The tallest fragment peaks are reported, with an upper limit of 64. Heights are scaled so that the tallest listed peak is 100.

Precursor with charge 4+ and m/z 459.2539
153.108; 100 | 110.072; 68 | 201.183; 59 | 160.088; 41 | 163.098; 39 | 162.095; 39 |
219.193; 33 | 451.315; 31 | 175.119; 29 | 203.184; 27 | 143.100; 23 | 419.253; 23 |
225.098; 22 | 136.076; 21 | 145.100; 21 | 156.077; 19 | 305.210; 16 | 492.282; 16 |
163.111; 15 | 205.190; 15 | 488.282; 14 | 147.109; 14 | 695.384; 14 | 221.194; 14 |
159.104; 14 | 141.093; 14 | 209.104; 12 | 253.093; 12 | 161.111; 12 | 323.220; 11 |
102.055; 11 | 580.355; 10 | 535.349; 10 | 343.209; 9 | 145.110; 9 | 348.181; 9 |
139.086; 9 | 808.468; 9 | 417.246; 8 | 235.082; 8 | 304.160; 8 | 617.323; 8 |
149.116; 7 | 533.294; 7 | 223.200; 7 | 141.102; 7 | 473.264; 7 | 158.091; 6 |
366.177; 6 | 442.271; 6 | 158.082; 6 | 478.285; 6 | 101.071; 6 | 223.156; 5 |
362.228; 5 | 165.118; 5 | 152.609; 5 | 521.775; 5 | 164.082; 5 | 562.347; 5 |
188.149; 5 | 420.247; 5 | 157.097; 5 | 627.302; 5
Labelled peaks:
- y1 +K[iTRAQ8plex], 451.32
- y2 +E, 580.36
- y3 +D, 695.38
- y4 +I, 808.47
- y5++ +H, 473.26
- b1 +[iTRAQ8plex]-N, 419.25
- b2 +N, 533.29
- y2-H2O, 562.35
- y6-H2O++, 521.78
- Imm-Q, 101.07
- Imm-E, 102.06
- Imm-H, 110.07
- tag ion, 305.21
Call: [iTRAQ8plex]-NNQIDHIDEK[iTRAQ8plex]
Match confidence: very strong
Elemental formula: C64[13C]14H128N22[15N]2O26 | Calculated monoisotopic mass: 1832.9842 Da | Precursor error: +1.2 ppm | Cleavages seen: 7 of 9 | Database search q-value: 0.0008 | Protein's organism: Homo sapiens

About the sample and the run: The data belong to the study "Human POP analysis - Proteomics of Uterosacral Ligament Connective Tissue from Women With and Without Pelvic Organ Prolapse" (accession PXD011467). Taxonomy: Homo sapiens. Recorded for this sample: material: uterosacral ligament connective tissue. Protein cleavage by trypsin. Mass spectrometer used: Q Exactive.